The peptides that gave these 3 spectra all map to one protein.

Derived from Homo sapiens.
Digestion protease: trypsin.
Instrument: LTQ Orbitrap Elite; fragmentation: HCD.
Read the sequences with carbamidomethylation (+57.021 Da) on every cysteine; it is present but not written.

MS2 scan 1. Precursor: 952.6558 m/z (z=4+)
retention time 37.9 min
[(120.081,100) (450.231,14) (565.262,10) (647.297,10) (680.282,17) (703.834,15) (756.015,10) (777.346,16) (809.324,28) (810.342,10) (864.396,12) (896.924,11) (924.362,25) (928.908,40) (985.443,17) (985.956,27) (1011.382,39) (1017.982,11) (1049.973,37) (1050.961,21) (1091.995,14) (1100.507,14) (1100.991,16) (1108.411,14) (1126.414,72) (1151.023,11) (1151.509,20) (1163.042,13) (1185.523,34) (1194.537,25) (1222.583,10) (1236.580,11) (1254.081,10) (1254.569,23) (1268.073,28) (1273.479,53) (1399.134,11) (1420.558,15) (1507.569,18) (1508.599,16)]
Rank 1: RREPGGYDSSSTLM(ox)SSELETTSFFDSDEDDSTSR (99%)
Peak labels: 120.081: imm(F), 450.231: y4, 565.262: y5, 647.297: b12++, 680.282: y6, 703.834: b13++, 777.346: b14++, 809.324: y7, 864.396: b16++, 924.362: y8, 928.908: b17++, 985.443: b18++, 1011.382: y9, 1049.973: b19++, 1091.995: b20-NH3++, 1100.507: b20++, 1108.411: y10-H2O, 1126.414: y10, 1151.023: b21++, 1185.523: b22-H2O++, 1194.537: b22++, 1268.073: b23++, 1273.479: y11, 1399.134: b25++, 1420.558: y12, 1507.569: y13

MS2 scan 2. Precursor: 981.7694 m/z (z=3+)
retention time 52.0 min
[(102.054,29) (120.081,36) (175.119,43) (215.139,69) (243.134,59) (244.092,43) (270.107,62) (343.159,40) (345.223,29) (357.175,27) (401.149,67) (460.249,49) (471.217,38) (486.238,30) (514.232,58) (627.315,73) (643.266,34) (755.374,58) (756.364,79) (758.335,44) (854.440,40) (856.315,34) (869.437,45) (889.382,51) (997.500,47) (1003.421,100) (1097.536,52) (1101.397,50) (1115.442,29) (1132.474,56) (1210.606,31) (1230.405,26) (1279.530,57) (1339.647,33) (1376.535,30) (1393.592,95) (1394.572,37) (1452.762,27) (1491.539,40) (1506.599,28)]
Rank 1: IEPGDMLLQVNEINFENMS(ph)NDDAVR (99%)
Peak labels: 102.054: imm(E), 120.081: imm(F), 175.119: y1, 215.139: a2, 243.134: b2, 244.092: NE internal, 270.107: PGD internal, 343.159: VNE internal, 345.223: y3, 357.175: NEI internal, 401.149: PGDM internal, 460.249: y4, 471.217: QVNE internal, 514.232: PGDML internal, 627.315: PGDMLL internal, 643.266: b6, 756.364: b7, 758.335: y7-H3PO4, 856.315: y7, 869.437: b8, 889.382: y8-H3PO4, 997.500: b9, 1003.421: y9-H3PO4, 1101.397: y9, 1132.474: y10-H3PO4, 1210.606: b11, 1279.530: y11-H3PO4, 1339.647: b12, 1393.592: y12-H3PO4, 1491.539: y12

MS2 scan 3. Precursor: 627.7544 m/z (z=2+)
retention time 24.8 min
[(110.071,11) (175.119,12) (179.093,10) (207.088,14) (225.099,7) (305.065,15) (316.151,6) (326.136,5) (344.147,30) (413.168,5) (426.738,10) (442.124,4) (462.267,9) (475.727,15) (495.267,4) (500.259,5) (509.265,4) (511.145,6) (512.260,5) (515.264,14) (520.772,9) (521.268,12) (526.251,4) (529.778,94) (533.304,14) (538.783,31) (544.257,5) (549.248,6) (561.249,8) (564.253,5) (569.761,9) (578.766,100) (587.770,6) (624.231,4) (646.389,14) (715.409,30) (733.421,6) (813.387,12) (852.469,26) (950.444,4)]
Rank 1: S(ph)HHS(ph)LASSLR (99%)
Peak labels: 110.071: imm(H), 175.119: y1, 207.088: b2-H3PO4, 305.065: b2, 344.147: b3-H3PO4, 426.738: y8-H3PO4++, 442.124: b3, 462.267: y4, 475.727: y8++, 495.267: y9-H3PO4++, 511.145: b4-H3PO4, 533.304: y5, 544.257: y9++, 578.766: parent-H3PO4++, 624.231: b5-H3PO4, 646.389: y6, 715.409: y7-H3PO4, 813.387: y7, 852.469: y8-H3PO4, 950.444: y8

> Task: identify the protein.
Segment polarity protein dishevelled homolog DVL-3 (DVL3, Q92997).

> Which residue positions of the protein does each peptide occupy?
RREPGGYDSSSTLMSSELETTSFFDSDEDDSTSR (167-200), IEPGDMLLQVNEINFENMSNDDAVR (293-317), SHHSLASSLR (636-645).

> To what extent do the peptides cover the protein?
10% of the sequence (69 out of 716 residues).